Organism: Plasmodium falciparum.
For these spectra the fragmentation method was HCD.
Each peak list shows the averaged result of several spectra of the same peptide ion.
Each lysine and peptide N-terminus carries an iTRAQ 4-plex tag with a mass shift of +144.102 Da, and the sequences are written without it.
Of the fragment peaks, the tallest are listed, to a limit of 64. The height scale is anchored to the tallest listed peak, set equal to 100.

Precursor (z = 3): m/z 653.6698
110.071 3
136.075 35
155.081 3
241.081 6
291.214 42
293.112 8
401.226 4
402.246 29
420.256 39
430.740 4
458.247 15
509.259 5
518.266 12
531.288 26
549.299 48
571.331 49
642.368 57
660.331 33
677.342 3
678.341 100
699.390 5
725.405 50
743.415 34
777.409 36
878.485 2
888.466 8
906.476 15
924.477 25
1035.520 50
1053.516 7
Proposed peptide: QQGLATYEFVEEEK [0.99]
Mods: only the fixed ones | Elemental formula: C82[13C]6H135N19[15N]2O29 | Order not fixed by the main ion series: Q1-Q2
Marked peaks: 291.21: y1 | 420.26: y2 | 549.30: y3 | 678.34: y4 | 777.41: y5 | 924.48: y6 | 1053.52: y7 | 401.23: b2 | 458.25: b3 | 571.33: b4 | 642.37: b5 | 743.42: b6 | 906.48: b7 | 1035.52: b8 | 402.25: y2-H2O | 531.29: y3-H2O | 660.33: y4-H2O | 725.41: b6-H2O | 888.47: b7-H2O | 878.49: a7 | 293.11: int. YE | 136.08: imm Y